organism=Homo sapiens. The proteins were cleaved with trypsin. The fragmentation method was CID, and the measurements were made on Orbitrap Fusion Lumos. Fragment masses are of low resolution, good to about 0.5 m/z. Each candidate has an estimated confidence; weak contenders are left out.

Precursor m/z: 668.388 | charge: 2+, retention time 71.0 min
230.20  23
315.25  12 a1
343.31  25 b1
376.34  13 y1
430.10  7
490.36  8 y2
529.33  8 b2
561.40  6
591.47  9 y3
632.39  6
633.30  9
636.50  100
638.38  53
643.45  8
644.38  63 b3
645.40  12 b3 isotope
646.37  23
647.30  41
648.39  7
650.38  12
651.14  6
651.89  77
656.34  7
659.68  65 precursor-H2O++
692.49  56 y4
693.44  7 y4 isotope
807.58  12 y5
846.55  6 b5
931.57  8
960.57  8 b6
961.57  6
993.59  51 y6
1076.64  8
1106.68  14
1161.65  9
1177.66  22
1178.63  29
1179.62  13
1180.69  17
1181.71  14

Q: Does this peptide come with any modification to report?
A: Yes - a TMT 6/10/11-plex tag on the N-terminus and a TMT 6/10/11-plex tag on K7.

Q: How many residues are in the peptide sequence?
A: Its length is 7 residues.

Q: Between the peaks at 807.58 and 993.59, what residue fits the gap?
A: It works out to 186.01, which fits tryptophan (W) (residue mass 186.08).

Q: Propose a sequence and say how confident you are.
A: (tmt)-IWDTTNK(tmt) (99%)

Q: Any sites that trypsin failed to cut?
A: None present.

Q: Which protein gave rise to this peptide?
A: POC1 centriolar protein homolog B (POC1B, Q8TC44), residues 170 to 176.